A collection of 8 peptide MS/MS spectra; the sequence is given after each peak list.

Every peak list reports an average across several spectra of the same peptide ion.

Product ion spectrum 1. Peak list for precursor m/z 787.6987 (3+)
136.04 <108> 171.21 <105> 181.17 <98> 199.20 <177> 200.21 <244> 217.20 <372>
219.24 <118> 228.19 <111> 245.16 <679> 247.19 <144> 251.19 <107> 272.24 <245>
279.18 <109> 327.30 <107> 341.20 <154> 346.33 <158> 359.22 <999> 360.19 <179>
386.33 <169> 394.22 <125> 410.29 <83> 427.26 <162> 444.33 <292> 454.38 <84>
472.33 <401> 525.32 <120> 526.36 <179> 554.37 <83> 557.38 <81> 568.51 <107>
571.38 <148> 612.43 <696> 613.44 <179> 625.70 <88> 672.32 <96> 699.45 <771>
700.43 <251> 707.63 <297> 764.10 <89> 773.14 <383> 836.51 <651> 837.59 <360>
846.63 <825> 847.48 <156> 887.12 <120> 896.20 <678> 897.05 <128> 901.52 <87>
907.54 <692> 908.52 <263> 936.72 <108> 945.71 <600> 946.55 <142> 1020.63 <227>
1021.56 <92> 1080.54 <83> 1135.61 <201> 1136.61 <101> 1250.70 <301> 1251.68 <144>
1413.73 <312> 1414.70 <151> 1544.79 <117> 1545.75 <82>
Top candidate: DENIVVFMYDDIAHSPENPR, near certain, 99%
Calculated monoisotopic mass: 2360.0743 Da
Matched peaks:
136.04 <108>(imm(Y)) 171.21 <105>(?) 181.17 <98>(?) 199.20 <177>(?) 200.21 <244>(?) 217.20 <372>(a2)
219.24 <118>(?) 228.19 <111>(?) 245.16 <679>(b2) 247.19 <144>(?) 251.19 <107>(?) 272.24 <245>(y2)
279.18 <109>(?) 327.30 <107>(?) 341.20 <154>(b3-H2O) 346.33 <158>(?) 359.22 <999>(b3) 360.19 <179>(b3 isotope)
386.33 <169>(y3) 394.22 <125>(?) 410.29 <83>(?) 427.26 <162>(?) 444.33 <292>(a4) 454.38 <84>(y8++ or b4-H2O)
472.33 <401>(b4) 525.32 <120>(?) 526.36 <179>(?) 554.37 <83>(b5-NH3) 557.38 <81>(?) 568.51 <107>(y10++)
571.38 <148>(b5) 612.43 <696>(y5) 613.44 <179>(y5 isotope) 625.70 <88>(?) 672.32 <96>(?) 699.45 <771>(y6)
700.43 <251>(y6 isotope) 707.63 <297>(y12++) 764.10 <89>(?) 773.14 <383>(y13++) 836.51 <651>(y7) 837.59 <360>(y7 isotope)
846.63 <825>(y14++) 847.48 <156>(?) 887.12 <120>(y15-H2O++) 896.20 <678>(y15++) 897.05 <128>(?) 901.52 <87>(?)
907.54 <692>(y8) 908.52 <263>(y8 isotope) 936.72 <108>(y16-H2O++) 945.71 <600>(y16++) 946.55 <142>(?) 1020.63 <227>(y9)
1021.56 <92>(y9 isotope) 1080.54 <83>(?) 1135.61 <201>(y10) 1136.61 <101>(y10 isotope) 1250.70 <301>(y11) 1251.68 <144>(y11 isotope)
1413.73 <312>(y12) 1414.70 <151>(y12 isotope) 1544.79 <117>(y13) 1545.75 <82>(y13 isotope)

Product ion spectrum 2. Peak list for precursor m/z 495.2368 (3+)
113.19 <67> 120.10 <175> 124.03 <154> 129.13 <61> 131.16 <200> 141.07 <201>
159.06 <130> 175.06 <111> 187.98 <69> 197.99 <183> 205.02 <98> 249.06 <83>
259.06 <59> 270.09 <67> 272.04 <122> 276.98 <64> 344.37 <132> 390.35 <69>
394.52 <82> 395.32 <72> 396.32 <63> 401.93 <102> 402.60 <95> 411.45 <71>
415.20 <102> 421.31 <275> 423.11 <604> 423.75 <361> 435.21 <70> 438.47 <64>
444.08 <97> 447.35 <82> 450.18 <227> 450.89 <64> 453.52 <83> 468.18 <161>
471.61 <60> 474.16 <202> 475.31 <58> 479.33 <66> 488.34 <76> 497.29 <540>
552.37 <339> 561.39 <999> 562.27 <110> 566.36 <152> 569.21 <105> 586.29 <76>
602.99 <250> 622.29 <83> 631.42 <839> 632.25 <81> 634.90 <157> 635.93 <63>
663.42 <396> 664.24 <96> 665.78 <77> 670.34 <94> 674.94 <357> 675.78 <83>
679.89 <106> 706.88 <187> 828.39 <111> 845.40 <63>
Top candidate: ASGM(ox)EFGTTTGRPR, near certain, 99%
Calculated monoisotopic mass: 1482.6885 Da
Matched peaks:
113.19 <67>(?) 120.10 <175>(imm(F)) 124.03 <154>(?) 129.13 <61>(?) 131.16 <200>(a2) 141.07 <201>(b2-H2O)
159.06 <130>(b2) 175.06 <111>(y1) 187.98 <69>(a3) 197.99 <183>(?) 205.02 <98>(?) 249.06 <83>(?)
259.06 <59>(?) 270.09 <67>(?) 272.04 <122>(y2) 276.98 <64>(?) 344.37 <132>(y6++) 390.35 <69>(b8-H2O++)
394.52 <82>(?) 395.32 <72>(?) 396.32 <63>(?) 401.93 <102>(?) 402.60 <95>(?) 411.45 <71>(?)
415.20 <102>(?) 421.31 <275>(?) 423.11 <604>(y8++) 423.75 <361>(?) 435.21 <70>(?) 438.47 <64>(?)
444.08 <97>(?) 447.35 <82>(?) 450.18 <227>(b9++) 450.89 <64>(?) 453.52 <83>(?) 468.18 <161>(y4-NH3)
471.61 <60>(?) 474.16 <202>(b5-H2O) 475.31 <58>(b5-H2O isotope) 479.33 <66>(?) 488.34 <76>(?) 497.29 <540>(?)
552.37 <339>(y10-H2O++) 561.39 <999>(y10++) 562.27 <110>(?) 566.36 <152>(?) 569.21 <105>(?) 586.29 <76>(y5)
602.99 <250>(?) 622.29 <83>(?) 631.42 <839>(?) 632.25 <81>(?) 634.90 <157>(y11++) 635.93 <63>(?)
663.42 <396>(y12++) 664.24 <96>(?) 665.78 <77>(?) 670.34 <94>(y6-NH3) 674.94 <357>(?) 675.78 <83>(?)
679.89 <106>(?) 706.88 <187>(y13++) 828.39 <111>(?) 845.40 <63>(y8)

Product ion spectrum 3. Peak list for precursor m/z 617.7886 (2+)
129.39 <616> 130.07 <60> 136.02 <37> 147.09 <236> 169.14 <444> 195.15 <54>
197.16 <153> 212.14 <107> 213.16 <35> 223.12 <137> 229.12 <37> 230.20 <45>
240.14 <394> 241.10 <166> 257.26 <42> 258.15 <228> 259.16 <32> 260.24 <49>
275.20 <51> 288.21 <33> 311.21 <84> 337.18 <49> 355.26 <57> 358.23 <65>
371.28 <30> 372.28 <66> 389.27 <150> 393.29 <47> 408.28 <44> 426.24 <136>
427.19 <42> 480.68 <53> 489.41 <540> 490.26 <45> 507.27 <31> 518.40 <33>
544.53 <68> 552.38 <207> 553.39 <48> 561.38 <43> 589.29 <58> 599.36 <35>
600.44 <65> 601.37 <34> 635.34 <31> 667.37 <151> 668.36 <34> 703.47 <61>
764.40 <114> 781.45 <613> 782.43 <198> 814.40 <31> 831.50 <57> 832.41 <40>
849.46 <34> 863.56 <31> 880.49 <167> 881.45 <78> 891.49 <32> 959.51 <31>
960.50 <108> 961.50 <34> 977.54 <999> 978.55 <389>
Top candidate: EQPVNDYNQK, near certain, 99%
Calculated monoisotopic mass: 1233.5626 Da
Matched peaks:
129.39 <616>(?) 130.07 <60>(y1-NH3) 136.02 <37>(?) 147.09 <236>(y1) 169.14 <444>(?) 195.15 <54>(?)
197.16 <153>(?) 212.14 <107>(?) 213.16 <35>(?) 223.12 <137>(?) 229.12 <37>(?) 230.20 <45>(a2)
240.14 <394>(b2-H2O) 241.10 <166>(?) 257.26 <42>(y2-H2O) 258.15 <228>(b2) 259.16 <32>(?) 260.24 <49>(?)
275.20 <51>(y2) 288.21 <33>(?) 311.21 <84>(?) 337.18 <49>(b3-H2O) 355.26 <57>(b3) 358.23 <65>(?)
371.28 <30>(y3-H2O) 372.28 <66>(y3-NH3) 389.27 <150>(y3) 393.29 <47>(?) 408.28 <44>(?) 426.24 <136>(a4)
427.19 <42>(?) 480.68 <53>(?) 489.41 <540>(y8++) 490.26 <45>(?) 507.27 <31>(?) 518.40 <33>(?)
544.53 <68>(?) 552.38 <207>(y4) 553.39 <48>(?) 561.38 <43>(?) 589.29 <58>(?) 599.36 <35>(?)
600.44 <65>(?) 601.37 <34>(?) 635.34 <31>(?) 667.37 <151>(y5) 668.36 <34>(y5 isotope) 703.47 <61>(?)
764.40 <114>(y6-NH3) 781.45 <613>(y6) 782.43 <198>(y6 isotope) 814.40 <31>(?) 831.50 <57>(?) 832.41 <40>(?)
849.46 <34>(?) 863.56 <31>(?) 880.49 <167>(y7) 881.45 <78>(y7 isotope) 891.49 <32>(?) 959.51 <31>(y8-H2O)
960.50 <108>(b8) 961.50 <34>(b8 isotope) 977.54 <999>(y8) 978.55 <389>(y8 isotope)

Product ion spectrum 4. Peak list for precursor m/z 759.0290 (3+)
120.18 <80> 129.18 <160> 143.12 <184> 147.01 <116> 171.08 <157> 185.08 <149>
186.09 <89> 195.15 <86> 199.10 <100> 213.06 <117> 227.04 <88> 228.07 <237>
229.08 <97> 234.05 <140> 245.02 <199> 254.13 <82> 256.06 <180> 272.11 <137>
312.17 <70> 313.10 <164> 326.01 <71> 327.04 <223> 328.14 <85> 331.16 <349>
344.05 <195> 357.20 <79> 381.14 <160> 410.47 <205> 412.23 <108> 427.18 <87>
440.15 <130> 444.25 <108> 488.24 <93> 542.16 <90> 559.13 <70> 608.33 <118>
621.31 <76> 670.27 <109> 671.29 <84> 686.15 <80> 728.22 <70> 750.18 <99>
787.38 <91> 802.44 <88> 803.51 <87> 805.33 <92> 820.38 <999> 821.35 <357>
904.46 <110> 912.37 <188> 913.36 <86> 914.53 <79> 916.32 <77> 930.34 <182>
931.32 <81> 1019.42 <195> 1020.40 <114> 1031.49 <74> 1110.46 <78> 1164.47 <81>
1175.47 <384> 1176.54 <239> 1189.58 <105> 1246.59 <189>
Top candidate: EDVVKEDDPTNNVPDNIFSK, very likely, 90%
Calculated monoisotopic mass: 2274.0652 Da
Matched peaks:
120.18 <80>(imm(F)) 129.18 <160>(?) 143.12 <184>(?) 147.01 <116>(y1) 171.08 <157>(?) 185.08 <149>(?)
186.09 <89>(?) 195.15 <86>(?) 199.10 <100>(?) 213.06 <117>(?) 227.04 <88>(b2-H2O) 228.07 <237>(?)
229.08 <97>(?) 234.05 <140>(y2) 245.02 <199>(b2) 254.13 <82>(?) 256.06 <180>(?) 272.11 <137>(?)
312.17 <70>(?) 313.10 <164>(?) 326.01 <71>(b3-H2O) 327.04 <223>(?) 328.14 <85>(?) 331.16 <349>(?)
344.05 <195>(b3) 357.20 <79>(?) 381.14 <160>(y3) 410.47 <205>(?) 412.23 <108>(?) 427.18 <87>(?)
440.15 <130>(?) 444.25 <108>(?) 488.24 <93>(?) 542.16 <90>(?) 559.13 <70>(?) 608.33 <118>(y5)
621.31 <76>(?) 670.27 <109>(?) 671.29 <84>(?) 686.15 <80>(?) 728.22 <70>(b13++) 750.18 <99>(?)
787.38 <91>(a7) 802.44 <88>(?) 803.51 <87>(?) 805.33 <92>(?) 820.38 <999>(y7) 821.35 <357>(y7 isotope)
904.46 <110>(?) 912.37 <188>(b8-H2O) 913.36 <86>(?) 914.53 <79>(?) 916.32 <77>(?) 930.34 <182>(b8)
931.32 <81>(b8 isotope) 1019.42 <195>(?) 1020.40 <114>(?) 1031.49 <74>(?) 1110.46 <78>(b10-H2O) 1164.47 <81>(?)
1175.47 <384>(?) 1176.54 <239>(?) 1189.58 <105>(?) 1246.59 <189>(?)

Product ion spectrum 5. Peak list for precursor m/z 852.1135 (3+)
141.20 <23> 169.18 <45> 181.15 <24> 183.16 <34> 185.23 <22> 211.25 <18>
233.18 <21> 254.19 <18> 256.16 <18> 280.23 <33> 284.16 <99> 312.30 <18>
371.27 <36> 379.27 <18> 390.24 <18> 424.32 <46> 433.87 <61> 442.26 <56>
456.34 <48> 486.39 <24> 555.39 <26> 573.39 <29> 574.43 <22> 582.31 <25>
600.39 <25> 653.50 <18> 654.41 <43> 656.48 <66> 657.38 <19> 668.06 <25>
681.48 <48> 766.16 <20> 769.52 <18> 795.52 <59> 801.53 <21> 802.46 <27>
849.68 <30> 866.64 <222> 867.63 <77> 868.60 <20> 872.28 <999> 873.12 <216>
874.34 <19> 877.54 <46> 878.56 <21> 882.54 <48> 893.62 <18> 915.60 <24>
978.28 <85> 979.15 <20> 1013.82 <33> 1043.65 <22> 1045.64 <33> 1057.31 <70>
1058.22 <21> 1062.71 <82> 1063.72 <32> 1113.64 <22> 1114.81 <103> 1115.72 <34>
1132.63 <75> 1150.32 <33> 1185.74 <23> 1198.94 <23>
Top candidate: ASPADSAPDPRPTASAPVPITVPSPR, near certain, 99%
Calculated monoisotopic mass: 2553.3187 Da
Matched peaks:
141.20 <23>(b2-H2O) 169.18 <45>(?) 181.15 <24>(?) 183.16 <34>(?) 185.23 <22>(?) 211.25 <18>(?)
233.18 <21>(?) 254.19 <18>(?) 256.16 <18>(b3) 280.23 <33>(?) 284.16 <99>(?) 312.30 <18>(?)
371.27 <36>(?) 379.27 <18>(?) 390.24 <18>(?) 424.32 <46>(b5-H2O) 433.87 <61>(y8++) 442.26 <56>(b5)
456.34 <48>(y4) 486.39 <24>(?) 555.39 <26>(y5) 573.39 <29>(?) 574.43 <22>(?) 582.31 <25>(?)
600.39 <25>(b7) 653.50 <18>(?) 654.41 <43>(?) 656.48 <66>(y6) 657.38 <19>(y6 isotope) 668.06 <25>(b14++)
681.48 <48>(?) 766.16 <20>(?) 769.52 <18>(y7) 795.52 <59>(b17++) 801.53 <21>(?) 802.46 <27>(?)
849.68 <30>(?) 866.64 <222>(y8) 867.63 <77>(y8 isotope) 868.60 <20>(?) 872.28 <999>(y17++) 873.12 <216>(?)
874.34 <19>(?) 877.54 <46>(?) 878.56 <21>(?) 882.54 <48>(?) 893.62 <18>(?) 915.60 <24>(?)
978.28 <85>(y19++) 979.15 <20>(?) 1013.82 <33>(y20++) 1043.65 <22>(?) 1045.64 <33>(y10-NH3) 1057.31 <70>(y21++)
1058.22 <21>(?) 1062.71 <82>(y10) 1063.72 <32>(y10 isotope) 1113.64 <22>(?) 1114.81 <103>(y22++) 1115.72 <34>(?)
1132.63 <75>(?) 1150.32 <33>(y23++) 1185.74 <23>(?) 1198.94 <23>(y24++)

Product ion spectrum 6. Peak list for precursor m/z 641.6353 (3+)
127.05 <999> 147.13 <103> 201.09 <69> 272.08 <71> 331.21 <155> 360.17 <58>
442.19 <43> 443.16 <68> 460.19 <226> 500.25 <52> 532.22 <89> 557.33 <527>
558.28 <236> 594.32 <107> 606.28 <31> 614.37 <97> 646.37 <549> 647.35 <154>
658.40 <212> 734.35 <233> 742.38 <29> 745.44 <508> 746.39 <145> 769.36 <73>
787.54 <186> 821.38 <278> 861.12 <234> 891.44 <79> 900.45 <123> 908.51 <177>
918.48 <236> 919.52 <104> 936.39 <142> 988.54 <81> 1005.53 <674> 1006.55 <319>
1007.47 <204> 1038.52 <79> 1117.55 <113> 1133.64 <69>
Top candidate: AMSDQEKQPYVDQAGQK, very likely, 90%
Calculated monoisotopic mass: 1921.8840 Da
Matched peaks:
127.05 <999>(?) 147.13 <103>(y1) 201.09 <69>(?) 272.08 <71>(b3-H2O) 331.21 <155>(?) 360.17 <58>(?)
442.19 <43>(?) 443.16 <68>(?) 460.19 <226>(b8++) 500.25 <52>(?) 532.22 <89>(?) 557.33 <527>(?)
558.28 <236>(?) 594.32 <107>(?) 606.28 <31>(?) 614.37 <97>(?) 646.37 <549>(y6) 647.35 <154>(y6 isotope)
658.40 <212>(?) 734.35 <233>(?) 742.38 <29>(?) 745.44 <508>(y7) 746.39 <145>(y7 isotope) 769.36 <73>(?)
787.54 <186>(b14-H2O++) 821.38 <278>(?) 861.12 <234>(y15++) 891.44 <79>(y8-NH3) 900.45 <123>(b8-H2O) 908.51 <177>(y8)
918.48 <236>(b8) 919.52 <104>(b8 isotope) 936.39 <142>(?) 988.54 <81>(y9-NH3) 1005.53 <674>(y9) 1006.55 <319>(y9 isotope)
1007.47 <204>(?) 1038.52 <79>(?) 1117.55 <113>(?) 1133.64 <69>(y10)

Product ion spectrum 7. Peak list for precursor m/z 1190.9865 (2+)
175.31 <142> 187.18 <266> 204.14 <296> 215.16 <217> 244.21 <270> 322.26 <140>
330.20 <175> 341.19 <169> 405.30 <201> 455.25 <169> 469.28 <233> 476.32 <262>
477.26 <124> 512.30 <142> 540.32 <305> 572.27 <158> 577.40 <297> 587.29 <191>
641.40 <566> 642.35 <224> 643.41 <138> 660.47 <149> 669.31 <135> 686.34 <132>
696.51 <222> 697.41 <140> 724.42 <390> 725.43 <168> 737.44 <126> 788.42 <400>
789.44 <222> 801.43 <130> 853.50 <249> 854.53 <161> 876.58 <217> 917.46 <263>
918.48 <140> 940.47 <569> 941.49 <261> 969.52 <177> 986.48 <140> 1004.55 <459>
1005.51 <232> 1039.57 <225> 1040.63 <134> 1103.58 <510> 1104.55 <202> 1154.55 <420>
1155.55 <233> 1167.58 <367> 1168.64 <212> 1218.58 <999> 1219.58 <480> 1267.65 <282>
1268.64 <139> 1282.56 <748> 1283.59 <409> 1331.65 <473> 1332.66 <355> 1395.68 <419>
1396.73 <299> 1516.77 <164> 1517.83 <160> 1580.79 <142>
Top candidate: DVDQNNDGQIDYSEFTAM(ox)M(ox)R, near certain, 99%
Calculated monoisotopic mass: 2379.9584 Da
Matched peaks:
175.31 <142>(y1) 187.18 <266>(a2) 204.14 <296>(?) 215.16 <217>(b2) 244.21 <270>(?) 322.26 <140>(y2)
330.20 <175>(b3) 341.19 <169>(?) 405.30 <201>(?) 455.25 <169>(?) 469.28 <233>(y3) 476.32 <262>(?)
477.26 <124>(?) 512.30 <142>(?) 540.32 <305>(y4) 572.27 <158>(b5) 577.40 <297>(?) 587.29 <191>(?)
641.40 <566>(y5) 642.35 <224>(y5 isotope) 643.41 <138>(?) 660.47 <149>(?) 669.31 <135>(b6-NH3) 686.34 <132>(b6)
696.51 <222>(?) 697.41 <140>(?) 724.42 <390>(?) 725.43 <168>(?) 737.44 <126>(?) 788.42 <400>(y6)
789.44 <222>(y6 isotope) 801.43 <130>(b7) 853.50 <249>(?) 854.53 <161>(?) 876.58 <217>(?) 917.46 <263>(y7)
918.48 <140>(y7 isotope) 940.47 <569>(?) 941.49 <261>(?) 969.52 <177>(b9-NH3) 986.48 <140>(b9) 1004.55 <459>(y8)
1005.51 <232>(y8 isotope) 1039.57 <225>(?) 1040.63 <134>(?) 1103.58 <510>(?) 1104.55 <202>(?) 1154.55 <420>(?)
1155.55 <233>(?) 1167.58 <367>(y9) 1168.64 <212>(y9 isotope) 1218.58 <999>(?) 1219.58 <480>(?) 1267.65 <282>(?)
1268.64 <139>(?) 1282.56 <748>(y10) 1283.59 <409>(y10 isotope) 1331.65 <473>(?) 1332.66 <355>(?) 1395.68 <419>(y11)
1396.73 <299>(y11 isotope) 1516.77 <164>(?) 1517.83 <160>(?) 1580.79 <142>(y13)

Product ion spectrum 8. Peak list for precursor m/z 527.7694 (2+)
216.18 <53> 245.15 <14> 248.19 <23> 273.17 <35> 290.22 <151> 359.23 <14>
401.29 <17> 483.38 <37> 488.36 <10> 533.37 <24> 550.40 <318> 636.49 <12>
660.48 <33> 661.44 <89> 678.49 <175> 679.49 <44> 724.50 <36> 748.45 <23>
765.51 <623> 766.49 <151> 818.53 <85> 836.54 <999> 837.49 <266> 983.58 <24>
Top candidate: AFASQFIDR, near certain, 99%
Calculated monoisotopic mass: 1053.5243 Da
Matched peaks:
216.18 <53>(?) 245.15 <14>(?) 248.19 <23>(?) 273.17 <35>(y2-NH3) 290.22 <151>(y2 or b3) 359.23 <14>(b4-H2O)
401.29 <17>(?) 483.38 <37>(y8-H2O++) 488.36 <10>(b5-NH3) 533.37 <24>(y4-NH3) 550.40 <318>(y4) 636.49 <12>(?)
660.48 <33>(y5-H2O) 661.44 <89>(y5-NH3) 678.49 <175>(y5) 679.49 <44>(y5 isotope) 724.50 <36>(?) 748.45 <23>(?)
765.51 <623>(y6) 766.49 <151>(y6 isotope) 818.53 <85>(y7-H2O) 836.54 <999>(y7) 837.49 <266>(y7 isotope) 983.58 <24>(y8)

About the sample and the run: Organism of origin: Zea mays. Method used for fragmentation: HCD. Fragment m/z values are accurate only to about 0.5.